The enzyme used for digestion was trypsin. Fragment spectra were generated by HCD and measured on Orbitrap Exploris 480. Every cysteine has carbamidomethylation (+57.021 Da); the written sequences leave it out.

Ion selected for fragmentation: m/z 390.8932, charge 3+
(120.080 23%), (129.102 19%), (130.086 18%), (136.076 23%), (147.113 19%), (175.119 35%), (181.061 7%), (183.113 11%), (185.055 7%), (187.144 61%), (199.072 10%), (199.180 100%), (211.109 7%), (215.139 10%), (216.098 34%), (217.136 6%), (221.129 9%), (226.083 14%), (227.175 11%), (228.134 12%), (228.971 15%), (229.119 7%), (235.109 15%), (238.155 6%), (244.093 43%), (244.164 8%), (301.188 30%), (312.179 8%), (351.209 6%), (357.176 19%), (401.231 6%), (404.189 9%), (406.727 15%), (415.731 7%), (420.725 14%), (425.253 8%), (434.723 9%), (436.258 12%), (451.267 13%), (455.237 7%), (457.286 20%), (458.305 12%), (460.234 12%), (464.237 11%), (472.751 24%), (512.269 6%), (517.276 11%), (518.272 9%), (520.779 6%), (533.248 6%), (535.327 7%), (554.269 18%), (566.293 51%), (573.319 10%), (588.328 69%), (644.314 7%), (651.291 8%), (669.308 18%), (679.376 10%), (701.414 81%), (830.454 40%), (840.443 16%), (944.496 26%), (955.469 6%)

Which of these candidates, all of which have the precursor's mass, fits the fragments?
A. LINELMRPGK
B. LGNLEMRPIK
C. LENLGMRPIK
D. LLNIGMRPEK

LINELMRPGK, candidate A. Compare the matched b and y ions: 11 for A, 1 for B, 4 for C and 6 for D.

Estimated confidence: near certain, 99%
Fragment matches: 147.113 is y1 +K; 301.188 is y3 +PG; 457.286 is y4 +R; 588.328 is y5 +M; 701.414 is y6 +L; 351.209 is y6²⁺; 830.454 is y7 +E; 415.731 is y7²⁺; 944.496 is y8 +N; 472.751 is y8²⁺; 227.175 is b2 +LI; 129.102 is y1-H2O; 130.086 is y1-NH3; 406.727 is y7-H2O²⁺; 464.237 is y8-NH3²⁺; 520.779 is y9-NH3²⁺; 199.180 is a2; 216.098 is internal NE-CO; 226.083 is internal NE-H2O; 228.134 is internal IN; 244.093 is internal NE; 357.176 is internal INE; 401.231 is internal LMR